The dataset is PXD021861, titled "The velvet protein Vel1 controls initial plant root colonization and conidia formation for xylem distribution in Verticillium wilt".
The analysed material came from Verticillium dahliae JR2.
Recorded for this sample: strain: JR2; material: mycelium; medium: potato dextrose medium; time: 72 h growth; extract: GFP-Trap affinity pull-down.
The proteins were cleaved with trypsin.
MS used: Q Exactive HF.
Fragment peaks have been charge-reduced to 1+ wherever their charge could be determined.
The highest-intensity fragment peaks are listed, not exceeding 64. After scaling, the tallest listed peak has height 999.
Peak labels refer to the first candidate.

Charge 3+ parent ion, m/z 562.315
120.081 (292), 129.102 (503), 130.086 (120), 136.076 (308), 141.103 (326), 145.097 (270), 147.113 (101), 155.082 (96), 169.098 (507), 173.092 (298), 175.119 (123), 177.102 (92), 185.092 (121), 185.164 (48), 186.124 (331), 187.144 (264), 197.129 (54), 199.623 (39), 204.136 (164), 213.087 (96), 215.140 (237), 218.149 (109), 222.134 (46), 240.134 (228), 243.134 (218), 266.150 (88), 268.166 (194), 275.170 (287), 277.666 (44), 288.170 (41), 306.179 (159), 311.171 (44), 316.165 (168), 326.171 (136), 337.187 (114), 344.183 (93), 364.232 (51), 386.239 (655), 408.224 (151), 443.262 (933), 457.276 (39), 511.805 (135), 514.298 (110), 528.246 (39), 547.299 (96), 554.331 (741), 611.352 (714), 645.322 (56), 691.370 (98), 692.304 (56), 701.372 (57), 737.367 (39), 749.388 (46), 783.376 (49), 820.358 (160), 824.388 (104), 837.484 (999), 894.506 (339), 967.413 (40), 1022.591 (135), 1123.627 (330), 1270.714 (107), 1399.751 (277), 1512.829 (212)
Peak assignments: 120.081 (F immonium); 129.102 (y1-H2O); 130.086 (y1-NH3); 145.097 (y3²⁺); 147.113 (y1); 155.082 (b2-H2O); 173.092 (b2); 218.149 (y2); 240.134 (internal-APA); 266.150 (internal-PAP); 268.166 (b3-H2O); 277.666 (y6²⁺); 311.171 (internal-APAA); 326.171 (internal-TLE-H2O); 337.187 (internal-PAPA); 344.183 (internal-TLE); 386.239 (y4); 408.224 (internal-PAPAA); 457.276 (y5); 511.805 (y10²⁺); 554.331 (y6); 645.322 (b6-H2O); 691.370 (y13-H2O²⁺); 837.484 (y9); 1022.591 (y10); 1270.714 (y12); 1399.751 (y13); 1512.829 (y14)
Candidate: ATLETFK(cam)PSVPAPAAK, probability 35%